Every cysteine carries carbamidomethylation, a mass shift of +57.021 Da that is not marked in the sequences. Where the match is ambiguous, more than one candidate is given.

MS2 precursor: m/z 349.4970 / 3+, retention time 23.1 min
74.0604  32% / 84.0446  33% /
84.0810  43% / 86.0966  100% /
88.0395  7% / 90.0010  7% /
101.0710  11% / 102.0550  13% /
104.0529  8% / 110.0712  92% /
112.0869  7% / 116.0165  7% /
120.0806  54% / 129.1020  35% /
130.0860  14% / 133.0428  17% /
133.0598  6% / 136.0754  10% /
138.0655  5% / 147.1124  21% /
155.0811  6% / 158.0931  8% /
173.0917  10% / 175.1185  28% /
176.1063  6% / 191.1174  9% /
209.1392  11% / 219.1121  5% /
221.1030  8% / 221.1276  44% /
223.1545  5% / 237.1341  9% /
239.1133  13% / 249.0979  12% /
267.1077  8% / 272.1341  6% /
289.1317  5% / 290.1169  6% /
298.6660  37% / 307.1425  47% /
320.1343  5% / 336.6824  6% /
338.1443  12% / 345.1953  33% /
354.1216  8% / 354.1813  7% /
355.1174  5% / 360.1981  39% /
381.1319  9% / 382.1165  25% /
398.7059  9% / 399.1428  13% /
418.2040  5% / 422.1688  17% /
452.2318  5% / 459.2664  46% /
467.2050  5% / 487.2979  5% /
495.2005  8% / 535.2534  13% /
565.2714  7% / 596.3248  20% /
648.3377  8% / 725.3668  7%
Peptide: CTHILDCK
ID confidence: 99%
Other candidates: n/a
Modifications: only the fixed ones
Calculated mass: 1045.4685 Da
Cleavages seen: 5 of 7
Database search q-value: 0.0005
Protein match: Calcium-transporting ATPase (MEDL_42042, A0A8S3TCB2)
Residues: 619-626
Measured neutral mass: 1045.469 Da
Residues the ladder does not order: C1-H3
Marked peaks: 86.0966 [imm(L/I)]; 110.0712 [imm(H)]; 307.1425 [y2]; 84.0810 [imm(K-NH3)]; 129.1020 [y1-H2O]; 74.0604 [y1^2]; 147.1124 [y1]; 422.1688 [y3]; 133.0428 [a1]; 130.0860 [y1-NH3]; 399.1428 [b3]; 535.2534 [y4]; 381.1319 [b3-H2O]; 648.3377 [y5]; 88.0395 [imm(D)]; 290.1169 [y2-NH3]; 289.1317 [y2-H2O]
Probably co-isolated: TFAEHVANR [z=3] - 175.1185 [y1]; 360.1981 [y3]; 459.2664 [y4]; 596.3248 [y5]; 725.3668 [y6]

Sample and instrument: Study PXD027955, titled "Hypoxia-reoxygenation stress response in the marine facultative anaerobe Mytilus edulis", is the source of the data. Derived from Mytilus edulis. The study tests how isolated mitochondria of the blue mussel respond to acute hypoxia-reoxygenation stress (10 min anoxia then 15 min reoxygenation) compared with normoxic controls. Enriched mitochondrial phosphoproteins were analysed by label-free LC-MS/MS in five biological replicates per condition. Conditions of this sample: material: digestive gland mitochondria; extract: phosphoprotein enrichment; treatment: hypoxia-reoxygenation (10 min anoxia, 15 min reoxygenation). Peptides were produced with trypsin as the protease. The mass spectrometer was Q Exactive.